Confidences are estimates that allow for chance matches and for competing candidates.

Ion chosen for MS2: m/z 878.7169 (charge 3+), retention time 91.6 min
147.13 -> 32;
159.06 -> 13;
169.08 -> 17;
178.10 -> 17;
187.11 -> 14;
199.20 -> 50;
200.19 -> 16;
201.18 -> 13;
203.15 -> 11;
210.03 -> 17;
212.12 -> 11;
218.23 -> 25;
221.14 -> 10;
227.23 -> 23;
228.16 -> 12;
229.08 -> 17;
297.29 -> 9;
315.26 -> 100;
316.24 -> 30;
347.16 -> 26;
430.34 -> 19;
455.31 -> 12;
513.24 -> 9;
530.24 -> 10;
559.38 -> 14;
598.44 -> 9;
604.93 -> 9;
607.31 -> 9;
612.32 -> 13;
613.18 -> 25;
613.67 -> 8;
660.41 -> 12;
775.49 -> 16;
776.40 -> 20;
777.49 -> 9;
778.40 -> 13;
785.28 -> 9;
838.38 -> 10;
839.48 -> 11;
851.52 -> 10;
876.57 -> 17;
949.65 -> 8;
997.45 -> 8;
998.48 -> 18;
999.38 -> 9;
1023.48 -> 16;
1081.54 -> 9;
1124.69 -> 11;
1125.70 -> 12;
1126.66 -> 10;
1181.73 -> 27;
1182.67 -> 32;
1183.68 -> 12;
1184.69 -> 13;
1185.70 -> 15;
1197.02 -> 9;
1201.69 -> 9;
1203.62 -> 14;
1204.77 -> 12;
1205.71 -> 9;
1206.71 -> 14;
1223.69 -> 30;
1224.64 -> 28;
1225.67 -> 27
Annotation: 147.13 -> y1 +K, 218.23 -> y2 +A, 315.26 -> y3 +P, 430.34 -> y4 +D, 559.38 -> y5 +E, 660.41 -> y6 +T, 775.49 -> y7 +D, 876.57 -> y8 +T, 1023.48 -> y9 +F, 1124.69 -> y10 +T, 1181.73 -> y11 +G, 227.23 -> b2 +LL, 455.31 -> b4 +NN, 1223.69 -> b10, 297.29 -> y3-18, 998.48 -> b8-17, 199.20 -> a2, 997.45 -> y18^2+ or b8-18, 159.06 -> Imm-W, 999.38 -> b8-17 isotope, 1224.64 -> b10 isotope
Candidates, best first:
#1 LLNNWDVC[+57.0215]ADMVGTFTDTEDPAK + a sodium ion in place of a proton (+21.982 Da) (site open): 0.90

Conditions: Protease: trypsin. Which fragmentation method? HCD. Low-resolution MS/MS; allow 0.5 m/z on fragment masses.